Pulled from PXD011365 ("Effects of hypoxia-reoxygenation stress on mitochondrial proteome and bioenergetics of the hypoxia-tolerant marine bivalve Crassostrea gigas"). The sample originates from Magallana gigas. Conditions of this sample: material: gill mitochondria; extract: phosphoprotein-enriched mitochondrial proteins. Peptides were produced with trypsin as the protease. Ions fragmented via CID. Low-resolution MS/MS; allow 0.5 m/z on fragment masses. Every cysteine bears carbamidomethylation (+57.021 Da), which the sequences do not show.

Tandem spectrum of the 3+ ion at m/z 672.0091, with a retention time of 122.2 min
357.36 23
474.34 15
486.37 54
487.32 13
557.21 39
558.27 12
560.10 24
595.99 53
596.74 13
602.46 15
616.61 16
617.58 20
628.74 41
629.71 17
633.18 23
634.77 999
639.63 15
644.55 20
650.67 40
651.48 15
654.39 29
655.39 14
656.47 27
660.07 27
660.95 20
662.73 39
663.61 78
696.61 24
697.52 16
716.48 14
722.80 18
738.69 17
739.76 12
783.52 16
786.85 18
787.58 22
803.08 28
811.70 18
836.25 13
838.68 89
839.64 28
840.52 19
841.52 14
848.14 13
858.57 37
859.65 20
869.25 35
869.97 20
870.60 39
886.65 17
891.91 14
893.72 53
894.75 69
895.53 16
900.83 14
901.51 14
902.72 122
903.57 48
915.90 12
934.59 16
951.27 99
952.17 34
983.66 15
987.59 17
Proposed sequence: IPQAEDEISEWVNKVEK
Match confidence: 0.99
PTMs: none; Molecular formula: C89H140N22O31; Theoretical neutral mass: 2013.0055 Da; Precursor mass error: -0.0 ppm; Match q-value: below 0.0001; Measured neutral mass: 2013.005 Da; Order taken from the database: P2-Q3, E5-D6, E7-V15, E16-K17
Peak annotations:
y13++	803.08
y14++	838.68
y16++	951.27
y16+++	634.77
b6	654.39
b15++	869.97
y15++ or y7	902.72
b6 iso1	655.39